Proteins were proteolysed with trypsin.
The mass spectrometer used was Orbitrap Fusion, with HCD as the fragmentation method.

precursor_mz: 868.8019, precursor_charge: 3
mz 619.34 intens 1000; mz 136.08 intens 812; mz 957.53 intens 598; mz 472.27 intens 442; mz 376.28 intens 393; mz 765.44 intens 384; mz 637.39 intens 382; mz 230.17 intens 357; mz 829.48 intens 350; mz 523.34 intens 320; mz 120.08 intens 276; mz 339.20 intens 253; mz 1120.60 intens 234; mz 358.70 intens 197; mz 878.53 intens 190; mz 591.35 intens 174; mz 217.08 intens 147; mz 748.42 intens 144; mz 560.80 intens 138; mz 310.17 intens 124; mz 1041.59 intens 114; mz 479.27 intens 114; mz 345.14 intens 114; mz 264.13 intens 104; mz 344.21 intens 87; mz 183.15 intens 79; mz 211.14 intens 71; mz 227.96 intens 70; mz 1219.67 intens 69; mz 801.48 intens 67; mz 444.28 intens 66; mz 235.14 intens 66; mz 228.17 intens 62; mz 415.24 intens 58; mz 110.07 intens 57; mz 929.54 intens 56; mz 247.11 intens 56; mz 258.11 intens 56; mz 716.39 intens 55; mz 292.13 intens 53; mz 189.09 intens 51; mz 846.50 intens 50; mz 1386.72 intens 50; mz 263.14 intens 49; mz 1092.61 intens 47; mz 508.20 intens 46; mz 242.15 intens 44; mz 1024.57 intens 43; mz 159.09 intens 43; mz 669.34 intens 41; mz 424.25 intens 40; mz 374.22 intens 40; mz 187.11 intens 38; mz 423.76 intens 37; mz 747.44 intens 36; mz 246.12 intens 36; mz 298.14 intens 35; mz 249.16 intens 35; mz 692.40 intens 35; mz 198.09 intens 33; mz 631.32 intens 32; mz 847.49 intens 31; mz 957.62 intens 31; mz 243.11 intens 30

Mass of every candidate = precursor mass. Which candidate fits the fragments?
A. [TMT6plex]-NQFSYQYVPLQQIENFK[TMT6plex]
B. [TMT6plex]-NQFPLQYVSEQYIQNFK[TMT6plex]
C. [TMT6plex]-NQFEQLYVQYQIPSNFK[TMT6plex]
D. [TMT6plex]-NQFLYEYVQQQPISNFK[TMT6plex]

Candidate B, [TMT6plex]-NQFPLQYVSEQYIQNFK[TMT6plex]. Matching b and y ions: 6 for A, 14 for B, 6 for C and 6 for D.

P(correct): 0.99
Marked peaks: 376.28 (y1) | 523.34 (y2) | 637.39 (y3) | 765.44 (y4) | 878.53 (y5) | 1041.59 (y6) | 344.21 (b1) | 472.27 (b2) | 619.34 (b3) | 716.39 (b4) | 829.48 (b5) | 957.53 (b6) | 1120.60 (b7) | 1219.67 (b8) | 747.44 (y4-H2O) | 748.42 (y4-NH3) | 1024.57 (y6-NH3) | 444.28 (a2) | 591.35 (a3) | 801.48 (a5) | 929.54 (a6) | 1092.61 (a7) | 183.15 (PL-CO internal) | 187.11 (VS internal) | 189.09 (SE-CO internal) | 211.14 (PL internal) | 217.08 (SE internal) | 235.14 (YV-CO internal) | 242.15 (LQ internal) | 243.11 (QN internal) | 258.11 (EQ internal) | 263.14 (YV internal) | 264.13 (QY-CO internal) | 292.13 (QY internal) | 339.20 (PLQ internal) | 345.14 (SEQ internal) | 508.20 (SEQY internal) | 120.08 (imm F) | 136.08 (imm Y) | 230.17 (tag ion)